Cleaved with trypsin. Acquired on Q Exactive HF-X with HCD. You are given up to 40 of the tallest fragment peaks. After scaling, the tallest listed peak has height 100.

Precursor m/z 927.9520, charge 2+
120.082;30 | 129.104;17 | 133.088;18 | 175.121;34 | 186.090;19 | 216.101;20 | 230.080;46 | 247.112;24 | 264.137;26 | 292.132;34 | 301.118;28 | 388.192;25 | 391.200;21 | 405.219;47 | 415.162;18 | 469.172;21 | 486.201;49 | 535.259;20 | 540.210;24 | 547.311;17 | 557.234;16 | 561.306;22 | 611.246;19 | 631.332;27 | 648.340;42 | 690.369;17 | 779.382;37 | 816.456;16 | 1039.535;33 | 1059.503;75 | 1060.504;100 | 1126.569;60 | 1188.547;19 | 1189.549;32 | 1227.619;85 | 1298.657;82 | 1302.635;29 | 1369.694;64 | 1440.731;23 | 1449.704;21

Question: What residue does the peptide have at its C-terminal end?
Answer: Arginine (R)

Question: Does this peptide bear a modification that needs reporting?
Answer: The answer is no.

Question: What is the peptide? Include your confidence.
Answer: DNANAAATSLFMSGLSER 99%

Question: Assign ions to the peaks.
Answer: 120.082 (imm F); 175.121 (y1+); 186.090 (internal NA); 230.080 (b2+); 301.118 (b3+); 391.200 (y3+); 415.162 (b4+); 469.172 (b5-NH3+); 486.201 (b5+); 540.210 (b6-NH3+); 557.234 (b6+); 561.306 (y5+); 611.246 (b7-NH3+); 648.340 (y6+); 779.382 (y7+); 1039.535 (y9+); 1126.569 (y10+); 1189.549 (b12-H2O+); 1227.619 (y11+); 1298.657 (y12+); 1369.694 (y13+); 1440.731 (y14+)
Probable co-eluting peptide: QYLFLEPNDADMQIR/2 at m/z 926.96, with 292.132 (b2+); 405.219 (b3+); 547.311 (y4+); 1059.503 (y9+); 1188.547 (y10+)